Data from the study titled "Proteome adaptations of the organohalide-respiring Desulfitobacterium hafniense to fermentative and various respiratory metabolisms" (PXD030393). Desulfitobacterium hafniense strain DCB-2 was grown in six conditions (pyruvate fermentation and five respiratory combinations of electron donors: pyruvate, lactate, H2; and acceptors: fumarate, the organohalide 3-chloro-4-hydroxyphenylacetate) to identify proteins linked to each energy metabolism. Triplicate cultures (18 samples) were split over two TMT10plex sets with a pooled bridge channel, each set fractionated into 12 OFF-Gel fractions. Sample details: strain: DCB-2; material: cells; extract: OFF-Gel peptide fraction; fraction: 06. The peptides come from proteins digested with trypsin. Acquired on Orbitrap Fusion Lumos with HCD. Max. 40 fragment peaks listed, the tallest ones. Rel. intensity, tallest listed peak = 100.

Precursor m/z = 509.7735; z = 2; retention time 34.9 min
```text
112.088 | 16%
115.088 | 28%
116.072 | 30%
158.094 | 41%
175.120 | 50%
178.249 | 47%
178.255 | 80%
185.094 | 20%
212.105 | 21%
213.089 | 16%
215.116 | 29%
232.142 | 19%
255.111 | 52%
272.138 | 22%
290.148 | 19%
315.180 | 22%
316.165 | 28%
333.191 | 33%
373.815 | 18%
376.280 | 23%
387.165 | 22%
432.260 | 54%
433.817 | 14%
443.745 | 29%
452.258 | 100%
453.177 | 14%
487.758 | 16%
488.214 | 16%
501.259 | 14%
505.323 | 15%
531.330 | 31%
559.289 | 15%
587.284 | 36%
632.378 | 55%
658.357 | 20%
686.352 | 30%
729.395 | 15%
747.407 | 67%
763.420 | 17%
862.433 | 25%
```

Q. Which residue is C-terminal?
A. Arginine, i.e. R.

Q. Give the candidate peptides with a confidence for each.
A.
1. DRDTVVTGR - near certain

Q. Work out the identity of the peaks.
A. {"imm. R-NH3": 112.088, "y1-NH3": 158.094, "y1": 175.120, "y2-NH3": 215.116, "y2": 232.142, "b2-NH3": 255.111, "b2": 272.138, "y3-H2O": 315.180, "y3-NH3": 316.165, "y3": 333.191, "b3": 387.165, "y4": 432.260, "y8-NH3^2": 443.745, "y8^2": 452.258, "b4": 488.214, "precursor-NH3^2": 501.259, "y5": 531.330, "a5": 559.289, "b5": 587.284, "y6": 632.378, "a6": 658.357, "b6": 686.352, "y7-H2O": 729.395, "y7": 747.407}

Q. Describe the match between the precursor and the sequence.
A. Compared with the calculated m/z (509.7674), the error amounts to +11.9 ppm.

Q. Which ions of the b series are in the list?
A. b2, b3, b4, b5 and b6.